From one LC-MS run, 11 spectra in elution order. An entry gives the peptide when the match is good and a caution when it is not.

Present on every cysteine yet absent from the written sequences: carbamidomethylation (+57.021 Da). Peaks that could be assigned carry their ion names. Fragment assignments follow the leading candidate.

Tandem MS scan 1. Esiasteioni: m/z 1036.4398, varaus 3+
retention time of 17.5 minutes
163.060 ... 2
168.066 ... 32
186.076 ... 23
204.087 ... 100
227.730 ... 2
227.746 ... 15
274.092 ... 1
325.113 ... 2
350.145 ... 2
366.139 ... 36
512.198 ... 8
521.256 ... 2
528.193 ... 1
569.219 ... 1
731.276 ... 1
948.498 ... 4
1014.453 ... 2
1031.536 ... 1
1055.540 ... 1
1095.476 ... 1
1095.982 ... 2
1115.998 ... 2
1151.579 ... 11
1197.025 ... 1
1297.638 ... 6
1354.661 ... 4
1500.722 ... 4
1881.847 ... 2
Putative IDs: not identified

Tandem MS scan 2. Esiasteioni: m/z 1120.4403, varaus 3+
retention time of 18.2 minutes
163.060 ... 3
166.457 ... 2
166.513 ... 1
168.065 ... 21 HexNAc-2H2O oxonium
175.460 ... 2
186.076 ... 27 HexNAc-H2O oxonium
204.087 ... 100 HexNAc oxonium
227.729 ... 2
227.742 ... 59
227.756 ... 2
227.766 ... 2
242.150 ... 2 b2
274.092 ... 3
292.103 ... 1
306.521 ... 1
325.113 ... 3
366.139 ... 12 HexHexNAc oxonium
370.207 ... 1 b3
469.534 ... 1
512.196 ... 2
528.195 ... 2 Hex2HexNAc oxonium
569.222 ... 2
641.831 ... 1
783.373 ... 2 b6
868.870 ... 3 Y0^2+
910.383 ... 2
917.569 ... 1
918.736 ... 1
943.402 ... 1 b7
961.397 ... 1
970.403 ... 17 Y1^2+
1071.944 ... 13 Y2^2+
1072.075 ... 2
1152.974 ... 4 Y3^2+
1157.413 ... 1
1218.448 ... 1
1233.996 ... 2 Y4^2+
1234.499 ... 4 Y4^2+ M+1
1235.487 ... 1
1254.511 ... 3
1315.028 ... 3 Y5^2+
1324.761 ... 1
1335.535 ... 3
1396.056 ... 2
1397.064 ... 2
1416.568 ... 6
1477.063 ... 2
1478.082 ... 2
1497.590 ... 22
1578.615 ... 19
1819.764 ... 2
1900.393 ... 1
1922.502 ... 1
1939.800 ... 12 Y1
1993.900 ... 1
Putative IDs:
#1 LQQEFHCCGSNNSR plus an N-glycan near 1623 Da; its composition is open (90%)

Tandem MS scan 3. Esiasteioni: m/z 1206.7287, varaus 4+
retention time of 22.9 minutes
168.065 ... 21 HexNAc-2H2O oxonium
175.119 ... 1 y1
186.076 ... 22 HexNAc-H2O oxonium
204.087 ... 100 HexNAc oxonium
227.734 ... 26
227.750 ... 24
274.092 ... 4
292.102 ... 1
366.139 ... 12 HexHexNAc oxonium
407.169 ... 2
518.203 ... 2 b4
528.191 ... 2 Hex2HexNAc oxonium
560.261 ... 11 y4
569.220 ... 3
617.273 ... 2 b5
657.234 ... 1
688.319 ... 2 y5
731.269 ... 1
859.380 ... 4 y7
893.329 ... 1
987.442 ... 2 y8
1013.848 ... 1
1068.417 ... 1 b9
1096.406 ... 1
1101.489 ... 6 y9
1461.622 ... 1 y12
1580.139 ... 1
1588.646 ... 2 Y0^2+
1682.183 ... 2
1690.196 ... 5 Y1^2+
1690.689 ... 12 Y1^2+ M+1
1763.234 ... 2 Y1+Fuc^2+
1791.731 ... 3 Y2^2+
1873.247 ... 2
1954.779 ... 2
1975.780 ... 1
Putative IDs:
#1 CTQQVCAGYCANNSTCTVNQGNQPQCR with an N-glycan of about 1648 Da, composition not settled (90%)

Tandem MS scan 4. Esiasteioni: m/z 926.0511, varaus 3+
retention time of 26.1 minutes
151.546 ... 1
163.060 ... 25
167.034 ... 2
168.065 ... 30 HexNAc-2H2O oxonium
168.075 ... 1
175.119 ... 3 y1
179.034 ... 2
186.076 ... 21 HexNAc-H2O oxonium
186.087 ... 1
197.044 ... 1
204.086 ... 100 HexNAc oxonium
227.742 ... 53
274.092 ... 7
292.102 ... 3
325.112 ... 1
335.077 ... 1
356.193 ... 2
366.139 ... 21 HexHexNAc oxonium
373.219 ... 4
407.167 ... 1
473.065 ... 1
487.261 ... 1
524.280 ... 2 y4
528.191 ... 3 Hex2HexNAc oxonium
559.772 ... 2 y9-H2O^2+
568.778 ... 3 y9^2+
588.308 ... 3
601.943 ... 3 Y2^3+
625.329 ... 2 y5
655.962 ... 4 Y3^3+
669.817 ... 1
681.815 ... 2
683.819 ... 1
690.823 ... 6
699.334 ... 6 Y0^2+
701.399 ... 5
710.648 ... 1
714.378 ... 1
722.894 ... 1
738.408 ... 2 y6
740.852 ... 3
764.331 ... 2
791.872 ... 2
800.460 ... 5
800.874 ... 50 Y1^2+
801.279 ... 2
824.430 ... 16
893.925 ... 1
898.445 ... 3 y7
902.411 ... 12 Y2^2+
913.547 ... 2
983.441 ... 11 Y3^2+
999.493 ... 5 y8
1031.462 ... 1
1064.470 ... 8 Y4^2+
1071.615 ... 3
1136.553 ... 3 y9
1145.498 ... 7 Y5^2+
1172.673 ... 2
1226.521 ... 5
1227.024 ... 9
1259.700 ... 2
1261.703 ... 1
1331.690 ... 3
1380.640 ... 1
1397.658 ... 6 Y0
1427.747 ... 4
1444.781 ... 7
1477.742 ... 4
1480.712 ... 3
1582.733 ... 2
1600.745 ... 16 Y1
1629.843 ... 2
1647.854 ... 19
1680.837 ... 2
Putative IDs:
#1 FNHTCLTFTTR with an N-glycan of about 1378 Da, composition not settled (90%)

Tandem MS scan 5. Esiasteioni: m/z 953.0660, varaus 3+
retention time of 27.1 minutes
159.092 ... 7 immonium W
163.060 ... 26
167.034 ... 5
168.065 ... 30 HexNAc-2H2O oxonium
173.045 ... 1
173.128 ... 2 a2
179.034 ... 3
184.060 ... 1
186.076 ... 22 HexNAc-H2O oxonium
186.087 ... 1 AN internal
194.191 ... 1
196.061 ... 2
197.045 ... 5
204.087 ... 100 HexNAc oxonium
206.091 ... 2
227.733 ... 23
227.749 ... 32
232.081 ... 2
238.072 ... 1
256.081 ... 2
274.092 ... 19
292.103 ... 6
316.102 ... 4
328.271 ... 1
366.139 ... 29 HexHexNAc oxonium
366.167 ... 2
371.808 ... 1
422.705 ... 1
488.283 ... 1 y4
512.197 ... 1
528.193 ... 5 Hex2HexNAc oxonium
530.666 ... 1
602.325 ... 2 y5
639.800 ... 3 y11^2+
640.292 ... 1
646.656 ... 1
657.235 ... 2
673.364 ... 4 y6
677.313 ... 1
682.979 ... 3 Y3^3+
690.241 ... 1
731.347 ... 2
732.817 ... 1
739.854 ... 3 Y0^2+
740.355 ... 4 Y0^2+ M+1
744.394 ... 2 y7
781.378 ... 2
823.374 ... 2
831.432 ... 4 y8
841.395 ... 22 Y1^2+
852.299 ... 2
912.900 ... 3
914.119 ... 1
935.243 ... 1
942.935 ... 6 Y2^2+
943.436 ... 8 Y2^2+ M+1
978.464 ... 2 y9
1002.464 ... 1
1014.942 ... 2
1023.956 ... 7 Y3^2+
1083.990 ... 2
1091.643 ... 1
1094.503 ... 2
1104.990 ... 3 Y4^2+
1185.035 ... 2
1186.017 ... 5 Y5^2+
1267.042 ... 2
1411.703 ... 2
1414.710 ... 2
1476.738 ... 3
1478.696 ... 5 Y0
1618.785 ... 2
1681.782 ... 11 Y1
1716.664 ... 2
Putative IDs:
#1 SLWNM(ox)SAANNNIK with an N-glycan of about 1378 Da, composition not settled (90%)

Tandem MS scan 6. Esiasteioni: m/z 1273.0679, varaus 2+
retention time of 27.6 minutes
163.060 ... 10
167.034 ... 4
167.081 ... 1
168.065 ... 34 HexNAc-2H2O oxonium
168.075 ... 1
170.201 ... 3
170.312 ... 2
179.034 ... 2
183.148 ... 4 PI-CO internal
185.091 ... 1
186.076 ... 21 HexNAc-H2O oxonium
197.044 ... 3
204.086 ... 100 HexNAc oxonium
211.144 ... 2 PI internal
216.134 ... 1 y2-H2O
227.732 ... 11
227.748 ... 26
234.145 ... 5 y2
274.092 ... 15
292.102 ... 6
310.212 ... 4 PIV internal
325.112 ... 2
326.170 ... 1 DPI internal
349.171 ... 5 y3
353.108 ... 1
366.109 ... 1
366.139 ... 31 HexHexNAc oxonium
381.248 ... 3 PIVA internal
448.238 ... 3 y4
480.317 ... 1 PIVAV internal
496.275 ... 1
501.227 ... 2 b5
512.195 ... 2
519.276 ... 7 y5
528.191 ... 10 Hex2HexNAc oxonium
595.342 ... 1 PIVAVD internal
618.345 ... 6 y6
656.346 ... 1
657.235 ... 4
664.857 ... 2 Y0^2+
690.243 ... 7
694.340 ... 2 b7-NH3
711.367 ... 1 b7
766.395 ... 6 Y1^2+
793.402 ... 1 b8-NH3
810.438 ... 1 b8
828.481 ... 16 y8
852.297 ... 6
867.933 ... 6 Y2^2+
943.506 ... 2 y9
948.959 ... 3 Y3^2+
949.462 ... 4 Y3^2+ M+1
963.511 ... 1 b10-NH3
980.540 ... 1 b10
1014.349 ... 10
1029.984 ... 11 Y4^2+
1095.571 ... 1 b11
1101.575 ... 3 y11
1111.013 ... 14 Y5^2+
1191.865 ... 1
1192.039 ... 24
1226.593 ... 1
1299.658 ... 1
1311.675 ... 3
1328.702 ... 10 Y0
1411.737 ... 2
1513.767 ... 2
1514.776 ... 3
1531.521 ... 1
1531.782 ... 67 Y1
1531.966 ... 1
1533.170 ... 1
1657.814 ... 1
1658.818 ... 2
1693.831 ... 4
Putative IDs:
#1 LNGTDPIVAVDSK plus an N-glycan near 1216 Da; its composition is open (90%)

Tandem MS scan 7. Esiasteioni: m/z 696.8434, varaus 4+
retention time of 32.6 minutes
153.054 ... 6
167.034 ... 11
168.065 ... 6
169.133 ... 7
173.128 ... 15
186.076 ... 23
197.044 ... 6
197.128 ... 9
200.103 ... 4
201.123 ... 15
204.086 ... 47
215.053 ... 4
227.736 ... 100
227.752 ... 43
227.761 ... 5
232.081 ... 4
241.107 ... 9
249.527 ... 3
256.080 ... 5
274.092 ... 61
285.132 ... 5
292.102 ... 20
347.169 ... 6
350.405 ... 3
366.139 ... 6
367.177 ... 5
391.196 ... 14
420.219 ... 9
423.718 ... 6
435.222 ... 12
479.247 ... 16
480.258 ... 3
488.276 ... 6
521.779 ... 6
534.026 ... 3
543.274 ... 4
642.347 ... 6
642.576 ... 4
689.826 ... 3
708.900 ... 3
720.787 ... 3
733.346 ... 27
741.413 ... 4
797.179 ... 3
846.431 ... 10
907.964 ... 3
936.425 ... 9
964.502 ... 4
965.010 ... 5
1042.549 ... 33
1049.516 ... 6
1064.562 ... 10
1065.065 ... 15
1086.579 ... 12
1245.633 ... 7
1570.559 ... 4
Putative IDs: unknown

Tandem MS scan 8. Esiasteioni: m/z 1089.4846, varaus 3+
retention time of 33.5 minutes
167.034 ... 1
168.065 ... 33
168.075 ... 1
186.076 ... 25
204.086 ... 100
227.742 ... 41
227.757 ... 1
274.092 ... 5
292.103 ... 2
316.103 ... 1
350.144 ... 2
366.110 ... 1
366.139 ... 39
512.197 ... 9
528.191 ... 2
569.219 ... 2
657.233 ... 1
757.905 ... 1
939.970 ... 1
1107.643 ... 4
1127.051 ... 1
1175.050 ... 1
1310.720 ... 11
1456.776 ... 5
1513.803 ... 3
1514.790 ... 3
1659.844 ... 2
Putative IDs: not identified

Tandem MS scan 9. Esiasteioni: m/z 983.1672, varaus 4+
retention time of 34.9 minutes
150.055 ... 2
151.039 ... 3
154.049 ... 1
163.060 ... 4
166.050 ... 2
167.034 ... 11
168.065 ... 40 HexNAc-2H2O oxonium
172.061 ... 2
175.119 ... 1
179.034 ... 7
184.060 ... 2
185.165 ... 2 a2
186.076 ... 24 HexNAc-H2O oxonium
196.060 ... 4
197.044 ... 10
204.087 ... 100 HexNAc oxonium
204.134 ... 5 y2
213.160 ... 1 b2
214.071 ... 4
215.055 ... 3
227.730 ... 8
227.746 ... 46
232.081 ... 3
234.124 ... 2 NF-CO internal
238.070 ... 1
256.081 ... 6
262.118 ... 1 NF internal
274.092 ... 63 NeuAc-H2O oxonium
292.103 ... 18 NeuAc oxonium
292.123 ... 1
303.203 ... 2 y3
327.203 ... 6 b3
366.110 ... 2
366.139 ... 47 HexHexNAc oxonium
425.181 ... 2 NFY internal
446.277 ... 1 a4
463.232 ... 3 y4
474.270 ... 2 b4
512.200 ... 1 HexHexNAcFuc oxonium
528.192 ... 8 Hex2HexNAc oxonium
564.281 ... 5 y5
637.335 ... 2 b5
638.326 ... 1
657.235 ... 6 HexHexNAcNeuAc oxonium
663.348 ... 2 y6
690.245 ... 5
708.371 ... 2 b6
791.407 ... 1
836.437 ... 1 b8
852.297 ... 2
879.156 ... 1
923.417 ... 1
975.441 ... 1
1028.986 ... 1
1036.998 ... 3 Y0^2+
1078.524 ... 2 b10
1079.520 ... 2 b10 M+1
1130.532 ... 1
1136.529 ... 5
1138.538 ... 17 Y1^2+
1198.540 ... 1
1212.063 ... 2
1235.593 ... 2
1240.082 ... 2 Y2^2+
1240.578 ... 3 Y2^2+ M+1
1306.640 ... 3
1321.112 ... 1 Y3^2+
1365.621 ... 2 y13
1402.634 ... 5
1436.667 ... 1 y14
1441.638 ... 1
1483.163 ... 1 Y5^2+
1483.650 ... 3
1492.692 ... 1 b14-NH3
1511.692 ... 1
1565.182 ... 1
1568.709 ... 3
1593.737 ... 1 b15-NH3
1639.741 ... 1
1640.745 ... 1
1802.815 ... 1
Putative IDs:
#1 VINFYAGANQSMNVTCVGK + an N-glycan of composition HexNAc3Hex5Fuc1NeuAc1 (+1856.656 Da) (site open) (90%)

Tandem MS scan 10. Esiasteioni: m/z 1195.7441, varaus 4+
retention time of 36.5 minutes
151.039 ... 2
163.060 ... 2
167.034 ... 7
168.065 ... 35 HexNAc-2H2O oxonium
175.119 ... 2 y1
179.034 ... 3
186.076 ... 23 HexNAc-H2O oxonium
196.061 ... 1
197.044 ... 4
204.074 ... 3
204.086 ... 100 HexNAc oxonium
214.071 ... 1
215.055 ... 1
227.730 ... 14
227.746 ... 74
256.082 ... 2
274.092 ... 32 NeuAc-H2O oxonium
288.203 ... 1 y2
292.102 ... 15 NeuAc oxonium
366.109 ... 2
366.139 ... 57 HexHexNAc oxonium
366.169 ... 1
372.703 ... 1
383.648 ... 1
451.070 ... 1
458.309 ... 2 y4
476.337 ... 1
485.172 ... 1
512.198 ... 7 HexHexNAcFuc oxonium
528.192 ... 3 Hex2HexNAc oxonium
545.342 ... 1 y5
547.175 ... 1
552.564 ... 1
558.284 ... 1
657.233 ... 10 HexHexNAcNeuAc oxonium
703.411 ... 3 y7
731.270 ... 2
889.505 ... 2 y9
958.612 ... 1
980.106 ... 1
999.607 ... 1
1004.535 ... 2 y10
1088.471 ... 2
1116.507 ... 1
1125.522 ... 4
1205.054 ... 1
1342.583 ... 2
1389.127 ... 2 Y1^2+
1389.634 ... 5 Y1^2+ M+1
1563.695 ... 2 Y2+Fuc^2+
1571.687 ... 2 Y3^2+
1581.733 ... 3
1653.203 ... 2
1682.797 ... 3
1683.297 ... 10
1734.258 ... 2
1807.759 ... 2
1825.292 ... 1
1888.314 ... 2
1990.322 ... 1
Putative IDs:
#1 DEDGGTYTCAANTTLDSVSASAVLR with an N-glycan of about 2206 Da, composition not settled (90%)

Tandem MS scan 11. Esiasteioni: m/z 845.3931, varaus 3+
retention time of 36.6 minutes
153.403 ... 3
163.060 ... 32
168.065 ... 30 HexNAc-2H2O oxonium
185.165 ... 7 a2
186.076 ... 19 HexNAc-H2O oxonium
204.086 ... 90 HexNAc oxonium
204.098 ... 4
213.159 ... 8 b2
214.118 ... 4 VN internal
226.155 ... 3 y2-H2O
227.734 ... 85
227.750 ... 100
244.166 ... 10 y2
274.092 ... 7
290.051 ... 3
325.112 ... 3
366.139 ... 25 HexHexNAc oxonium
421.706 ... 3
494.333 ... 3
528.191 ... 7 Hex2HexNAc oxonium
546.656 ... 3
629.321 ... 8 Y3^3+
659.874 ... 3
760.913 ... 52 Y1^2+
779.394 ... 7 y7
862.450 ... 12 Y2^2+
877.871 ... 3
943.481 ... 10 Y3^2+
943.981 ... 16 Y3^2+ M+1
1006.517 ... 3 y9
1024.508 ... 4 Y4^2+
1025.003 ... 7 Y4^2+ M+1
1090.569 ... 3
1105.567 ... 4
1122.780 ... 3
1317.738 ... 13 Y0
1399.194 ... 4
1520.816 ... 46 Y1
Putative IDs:
#1 LVVN(HexNAc2Hex5)ISDLGYPK (90%)
Modifications: an N-glycan of composition HexNAc2Hex5 on N4; Formula: C107H176N16O53; Intensity explained: 59%; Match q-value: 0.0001; Order taken from the database: L1-V2, N4-I5, S6-Y10, P11-K12

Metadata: The digestion used trypsin. The peptide ions were fragmented by HCD.